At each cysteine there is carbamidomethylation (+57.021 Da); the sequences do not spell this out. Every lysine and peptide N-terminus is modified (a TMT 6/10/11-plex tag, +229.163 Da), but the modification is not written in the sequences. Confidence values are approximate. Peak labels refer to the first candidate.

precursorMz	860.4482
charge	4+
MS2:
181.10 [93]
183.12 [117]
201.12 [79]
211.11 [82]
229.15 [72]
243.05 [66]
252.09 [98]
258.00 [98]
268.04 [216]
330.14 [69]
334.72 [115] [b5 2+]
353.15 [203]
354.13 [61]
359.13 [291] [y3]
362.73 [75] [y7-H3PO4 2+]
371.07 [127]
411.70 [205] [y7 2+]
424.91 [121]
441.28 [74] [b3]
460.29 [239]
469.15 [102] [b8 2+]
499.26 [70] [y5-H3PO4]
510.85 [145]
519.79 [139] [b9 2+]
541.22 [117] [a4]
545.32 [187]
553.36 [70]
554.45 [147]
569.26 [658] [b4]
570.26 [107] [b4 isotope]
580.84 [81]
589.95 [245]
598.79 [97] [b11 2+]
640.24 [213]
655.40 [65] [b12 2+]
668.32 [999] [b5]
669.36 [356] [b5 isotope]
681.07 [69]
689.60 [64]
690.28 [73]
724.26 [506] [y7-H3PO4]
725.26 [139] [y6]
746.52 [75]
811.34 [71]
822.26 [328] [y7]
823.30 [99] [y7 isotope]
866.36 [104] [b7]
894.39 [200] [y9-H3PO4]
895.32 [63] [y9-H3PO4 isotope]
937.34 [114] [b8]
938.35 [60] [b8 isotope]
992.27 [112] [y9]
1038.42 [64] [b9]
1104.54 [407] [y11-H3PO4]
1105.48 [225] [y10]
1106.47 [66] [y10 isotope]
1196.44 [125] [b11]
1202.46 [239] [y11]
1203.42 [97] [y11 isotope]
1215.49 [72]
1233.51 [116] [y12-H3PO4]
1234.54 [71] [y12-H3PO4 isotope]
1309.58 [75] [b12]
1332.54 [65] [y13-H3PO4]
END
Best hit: GPGQVPTATSALSLELQEVEPLGLPQAS(+79.97)PSR - firm, 98%
PTMs: phosphorylation on S28; Share of listed intensity explained: 67%; Source protein: Enhancer of mRNA-decapping protein 4 (EDC4, Q6P2E9); Location: 696-726; Protein's organism: Homo sapiens

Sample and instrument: Organism(s): Homo sapiens. Sample conditions: material: liver biopsy; clinical group: chronic hepatitis C virus infection; treatment: before and after direct-acting antiviral therapy mixed in TMT plex. Instrument of acquisition: Orbitrap Fusion. Expect fragment mass errors of up to 0.5 m/z.